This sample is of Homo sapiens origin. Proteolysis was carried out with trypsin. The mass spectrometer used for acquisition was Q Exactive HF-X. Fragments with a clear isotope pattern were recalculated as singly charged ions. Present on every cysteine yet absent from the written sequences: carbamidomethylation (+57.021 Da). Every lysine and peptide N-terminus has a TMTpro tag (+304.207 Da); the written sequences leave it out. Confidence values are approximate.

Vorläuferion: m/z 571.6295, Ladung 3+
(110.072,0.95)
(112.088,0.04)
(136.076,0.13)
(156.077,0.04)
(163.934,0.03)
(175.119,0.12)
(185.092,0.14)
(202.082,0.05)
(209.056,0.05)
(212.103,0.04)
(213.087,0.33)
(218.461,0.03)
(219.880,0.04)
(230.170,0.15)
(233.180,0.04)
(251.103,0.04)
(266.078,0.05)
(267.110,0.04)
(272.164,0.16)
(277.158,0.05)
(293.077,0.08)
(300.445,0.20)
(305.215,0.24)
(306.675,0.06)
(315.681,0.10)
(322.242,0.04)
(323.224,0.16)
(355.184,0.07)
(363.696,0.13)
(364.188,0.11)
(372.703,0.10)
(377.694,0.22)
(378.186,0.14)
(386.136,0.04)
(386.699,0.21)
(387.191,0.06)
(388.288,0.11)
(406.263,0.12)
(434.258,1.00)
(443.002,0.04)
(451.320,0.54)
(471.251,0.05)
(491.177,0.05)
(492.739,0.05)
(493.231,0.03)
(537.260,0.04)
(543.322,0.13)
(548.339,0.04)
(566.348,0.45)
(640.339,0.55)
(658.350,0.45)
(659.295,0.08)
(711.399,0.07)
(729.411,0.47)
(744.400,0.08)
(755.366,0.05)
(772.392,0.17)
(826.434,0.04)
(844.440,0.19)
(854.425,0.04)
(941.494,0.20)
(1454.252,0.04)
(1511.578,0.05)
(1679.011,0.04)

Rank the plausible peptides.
{"EHSNPN[Deamidated]YDK": 0.99}

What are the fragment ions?
110.072 -> imm(H); 136.076 -> imm(Y); 185.092 -> int(PN[Deamidated]-CO); 202.082 -> int(SN); 212.103 -> int(NP); 213.087 -> int(PN[Deamidated]); 277.158 -> b2-H2O++; 305.215 -> tag ion; 377.694 -> b4-H2O++; 378.186 -> b4-NH3++; 386.699 -> b4++; 406.263 -> a1; 434.258 -> b1; 451.320 -> y1; 471.251 -> y5++; 491.177 -> int(PN[Deamidated]YD); 492.739 -> b6++; 543.322 -> a2; 548.339 -> y2-H2O; 566.348 -> y2; 640.339 -> b3-H2O; 658.350 -> b3; 711.399 -> y3-H2O; 729.411 -> y3; 744.400 -> a4; 755.366 -> b4-NH3; 772.392 -> b4; 826.434 -> y4-H2O; 844.440 -> y4; 941.494 -> y5

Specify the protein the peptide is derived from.
Cytoplasmic dynein 1 heavy chain 1 (DYNC1H1, Q14204), residues 1984 to 1992.

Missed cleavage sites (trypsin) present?
There are none.

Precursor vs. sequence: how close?
The m/z should be 571.6294 in theory, so the error is +0.2 ppm.